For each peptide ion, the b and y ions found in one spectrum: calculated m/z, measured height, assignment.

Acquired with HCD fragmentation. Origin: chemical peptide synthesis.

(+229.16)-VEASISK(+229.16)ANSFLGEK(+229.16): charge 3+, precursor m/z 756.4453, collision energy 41
329.239 52 b1
376.276 71 y1
458.281 93 b2
505.318 26 y2
529.318 44 b3
562.340 100 y3
587.366 32 b7^2+
616.350 85 b4
622.884 17 b8^2+
675.424 73 y4
679.906 38 b9^2+
723.422 40 b10^2+
726.435 16 y9^2+
729.434 49 b5
769.951 15 y10^2+
796.956 19 b11^2+
816.466 37 b6
822.492 36 y5
853.498 15 b12^2+
882.009 10 b13^2+
905.527 17 y13^2+
909.524 40 y6
946.530 19 b14^2+
970.049 29 y14^2+
1023.567 43 y7
1094.604 45 y8
1244.761 7 b8

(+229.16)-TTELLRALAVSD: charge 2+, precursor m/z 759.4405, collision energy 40
134.045 10 y1
221.077 52 y2
320.145 6 y3
331.218 43 b1
391.182 1 y4
432.266 17 b2
472.292 62 b6^2+
507.811 18 b7^2+
561.308 68 b3
564.353 36 b8^2+
599.871 62 b9^2+
649.406 28 b10^2+
674.392 100 b4
692.922 19 b11^2+
731.405 10 y7
787.476 36 b5
844.489 12 y8
943.577 3 b6
957.573 24 y9
1014.615 3 b7
1086.615 8 y10
1127.699 4 b8
1187.663 24 y11
1198.736 7 b9
1297.804 1 b10

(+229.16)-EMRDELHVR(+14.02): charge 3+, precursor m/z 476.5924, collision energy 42
189.135 100 y1
213.135 20 y3^2+
269.677 3 y4^2+
288.203 29 y2
323.681 11 b3^2+
359.213 31 b1
381.194 38 b4^2+
425.262 35 y3
445.716 63 b5^2+
490.253 17 b2
502.258 26 b6^2+
535.282 21 y8^2+
538.346 20 y4
570.787 36 b7^2+
620.321 4 b8^2+
667.389 12 y5
761.381 5 b4
782.416 11 y6
890.424 9 b5
1003.508 5 b6

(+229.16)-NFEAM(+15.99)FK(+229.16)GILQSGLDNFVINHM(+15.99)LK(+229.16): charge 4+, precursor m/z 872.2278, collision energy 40
344.213 24 b1
376.276 86 y1
387.231 23 y4^2+
444.252 8 y5^2+
489.360 100 y2
491.282 14 b2
500.794 5 y6^2+
550.328 4 y7^2+
620.324 41 b3
623.863 4 y8^2+
636.395 32 y3
671.865 24 b7^2+
691.361 32 b4
700.376 28 b8^2+
738.398 3 y10^2+
756.918 65 b9^2+
773.454 18 y4
813.460 49 b10^2+
834.482 9 y18^3+
838.397 12 b5
877.489 40 b11^2+
887.497 24 y5
921.005 13 b12^2+
949.516 31 b13^2+
985.465 4 b6
1000.581 15 y6
1006.058 12 b14^2+
1063.571 28 b15^2+
1099.650 6 y7
1120.593 31 b16^2+
1194.127 14 b17^2+
1243.661 6 b18^2+

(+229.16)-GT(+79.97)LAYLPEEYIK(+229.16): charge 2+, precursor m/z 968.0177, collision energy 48
287.192 59 b1
376.276 100 y1
468.206 13 b2
489.360 35 y2
581.290 5 b3
652.327 9 b4
652.423 14 y3
781.466 7 y4
815.390 5 b5
910.508 2 y5
928.474 2 b6
1007.561 13 y6
1120.645 2 y7

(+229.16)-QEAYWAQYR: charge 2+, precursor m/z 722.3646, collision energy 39
175.119 85 y1
338.182 21 y2
358.229 55 b1
466.241 11 y3
487.271 62 b2
537.278 18 y4
558.308 76 b3
721.372 100 b4
723.357 16 y5
886.421 10 y6
907.451 26 b5
957.458 29 y7
978.488 20 b6
1086.500 19 y8
1106.547 7 b7

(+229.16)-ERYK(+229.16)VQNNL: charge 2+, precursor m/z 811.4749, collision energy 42
359.213 62 b1
515.314 66 b2
518.321 67 b4^2+
567.855 28 b5^2+
631.885 68 b6^2+
632.372 57 y8^2+
678.377 64 b3
688.906 100 b7^2+
745.928 83 b8^2+
944.573 15 y6
1035.635 13 b4
1107.636 31 y7
1263.737 19 y8

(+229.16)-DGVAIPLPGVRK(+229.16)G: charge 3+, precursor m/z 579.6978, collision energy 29
345.197 30 b1
402.219 9 b2
421.774 34 y6^2+
433.297 10 y2
501.287 30 b3
526.843 79 y8^2+
572.324 80 b4
583.385 24 y9^2+
618.903 39 y10^2+
652.898 7 b11^2+
668.437 8 y11^2+
685.408 100 b5
696.948 60 y12^2+
782.461 12 b6
842.541 13 y6
895.545 30 b7
1052.678 18 y8

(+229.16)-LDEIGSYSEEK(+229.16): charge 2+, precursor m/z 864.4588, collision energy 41
343.254 24 b1
376.276 32 y1
458.281 100 b2
505.318 18 y2
587.324 63 b3
634.361 6 y3
700.408 12 b4
721.393 10 y4
757.429 12 b5
844.461 9 b6
884.456 4 y5
971.488 3 y6
1007.525 3 b7
1028.510 7 y7
1094.557 2 b8
1141.594 2 y8
1223.599 2 b9
1270.636 1 y9
1385.663 1 y10

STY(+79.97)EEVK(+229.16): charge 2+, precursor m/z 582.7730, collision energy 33
189.087 21 b2
376.276 100 y1
432.117 19 b3
475.344 71 y2
539.257 9 y6^2+
561.159 15 b4
604.387 53 y3
690.202 9 b5
733.429 39 y4
976.459 28 y5

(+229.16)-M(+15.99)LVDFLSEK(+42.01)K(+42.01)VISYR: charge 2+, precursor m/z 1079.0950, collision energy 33
175.119 83 y1
338.182 21 y2
377.206 100 b1
425.214 84 y3
490.290 55 b2
538.298 50 y4
589.358 64 b3
637.367 30 y5
704.385 91 b4
807.472 20 y6
851.453 29 b5
964.538 30 b6
977.578 64 y7
1051.570 35 b7
1106.620 23 y8
1193.652 80 y9
1306.737 33 y10
1453.805 99 y11
1568.832 45 y12
1667.900 21 y13

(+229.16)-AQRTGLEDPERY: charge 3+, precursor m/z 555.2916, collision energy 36
182.081 2 y1
293.187 3 b3^2+
301.207 2 b1
338.182 6 y2
343.711 1 b4^2+
372.222 1 b5^2+
428.764 2 b6^2+
429.266 3 b2
493.285 7 b7^2+
550.799 100 b8^2+
564.278 59 y4
599.325 3 b9^2+
663.846 9 b10^2+
679.305 3 y5
808.347 4 y6
978.453 3 y8
1079.500 2 y9